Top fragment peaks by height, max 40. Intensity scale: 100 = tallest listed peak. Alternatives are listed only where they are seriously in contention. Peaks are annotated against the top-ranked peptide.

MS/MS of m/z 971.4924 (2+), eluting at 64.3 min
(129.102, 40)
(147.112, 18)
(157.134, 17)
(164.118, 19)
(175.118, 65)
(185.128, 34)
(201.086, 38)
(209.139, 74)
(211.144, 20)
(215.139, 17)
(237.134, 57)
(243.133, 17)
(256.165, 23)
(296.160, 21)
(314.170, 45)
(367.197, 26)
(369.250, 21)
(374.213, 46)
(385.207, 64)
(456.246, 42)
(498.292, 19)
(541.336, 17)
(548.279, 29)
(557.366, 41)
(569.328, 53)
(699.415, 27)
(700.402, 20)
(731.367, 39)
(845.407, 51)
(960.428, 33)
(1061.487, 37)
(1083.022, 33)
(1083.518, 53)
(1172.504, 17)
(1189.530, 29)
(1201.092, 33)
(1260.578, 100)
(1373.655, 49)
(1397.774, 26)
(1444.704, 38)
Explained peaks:
ion	m/z
y1 +R	175.118
y3 +AQ	374.213
y6 +ELD	731.367
y7 +N	845.407
y8 +N[Deamidated]	960.428
y9 +T	1061.487
y10 +Q	1189.530
y11 +A	1260.578
y12 +I	1373.655
y13 +A	1444.704
b2 +EA	201.086
b3 +I	314.170
b4 +A	385.207
b5 +L	498.292
b6 +A	569.328
y10-NH3	1172.504
b3-H2O	296.160
b4-H2O	367.197
a6	541.336
AI-CO internal	157.134
AI internal	185.128
EL-CO internal	215.139
EL internal	243.133
AIA internal	256.165
AIAL internal	369.250
Peptide matches:
1. EAIALAIAQTN[Deamidated]NELDAQR (confidence 85%)
2. EAIALAIAQTNN[Deamidated]ELDAQR (confidence 10%)
Modifications: deamidation on N11
Elemental formula: C81H136N24O31
Calculated monoisotopic mass: 1940.9803 Da
Precursor error: -5.2 ppm
Bond coverage: 13 of 17
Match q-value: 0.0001
Protein match: Tektin-2 (Tekt2, Q922G7)
Residues: 241-258
Protein's organism: Mus musculus
Order not shown by the fragments: E1-A2, E13-D15, A16-Q17

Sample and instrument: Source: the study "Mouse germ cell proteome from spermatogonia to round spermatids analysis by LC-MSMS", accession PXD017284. Material from Mus musculus was analysed. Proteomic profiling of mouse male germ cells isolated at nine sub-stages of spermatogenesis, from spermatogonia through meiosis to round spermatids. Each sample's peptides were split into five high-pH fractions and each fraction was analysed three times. Sample conditions: material: male germ cells; time: round spermatids; fraction: fraction 1. Enzyme used for proteolysis: trypsin. Spectra were acquired by HCD fragmentation; the instrument was Q Exactive HF.